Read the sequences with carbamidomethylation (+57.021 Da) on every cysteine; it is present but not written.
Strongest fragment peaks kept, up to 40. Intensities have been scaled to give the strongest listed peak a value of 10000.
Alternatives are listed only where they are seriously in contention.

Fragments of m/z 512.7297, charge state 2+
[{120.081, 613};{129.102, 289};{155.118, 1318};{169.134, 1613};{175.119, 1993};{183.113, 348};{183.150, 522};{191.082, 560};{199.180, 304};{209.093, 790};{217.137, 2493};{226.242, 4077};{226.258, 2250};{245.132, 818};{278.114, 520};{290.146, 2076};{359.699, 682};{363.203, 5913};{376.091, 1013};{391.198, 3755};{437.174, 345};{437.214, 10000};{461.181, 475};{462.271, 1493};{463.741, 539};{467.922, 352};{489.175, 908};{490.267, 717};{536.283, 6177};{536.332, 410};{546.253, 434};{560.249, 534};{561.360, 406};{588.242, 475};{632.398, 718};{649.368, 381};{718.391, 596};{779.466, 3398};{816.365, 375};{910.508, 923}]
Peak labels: 175.12 [y1] | 290.15 [y2] | 437.21 [y3] | 536.28 [y4] | 649.37 [y5] | 816.37 [y6] | 209.09 [b2] | 376.09 [b3] | 489.18 [b4] | 588.24 [b5] | 718.39 [y6-H3PO4] | 359.70 [y6-H3PO4^2] | 191.08 [b2-H2O] | 278.11 [b3-H3PO4] | 391.20 [b4-H3PO4] | 490.27 [b5-H3PO4] | 461.18 [a4] | 560.25 [a5] | 463.74 [precursor-H3PO4^2] | 120.08 [F immonium]
Call: [Gln->pyro-Glu]-QPS[Phospho]LVFDR - 99%
Formula: C43H66N11O16P
Monoisotopic mass: 1023.4427 Da
Mass error: +2.1 ppm
Bond coverage: 6 of 7
Measured neutral mass: 1023.445 Da

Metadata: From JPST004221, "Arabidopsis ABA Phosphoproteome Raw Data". Taxon: Arabidopsis thaliana. Recorded for this sample: strain: Col-0; genotype: wild type; material: root; treatment: abscisic acid (ABA); dose: 50 µM; time: 0 min; extract: phosphopeptide enrichment (HAMMOC). Digestion enzyme: trypsin. Instrument: Q Exactive, HCD.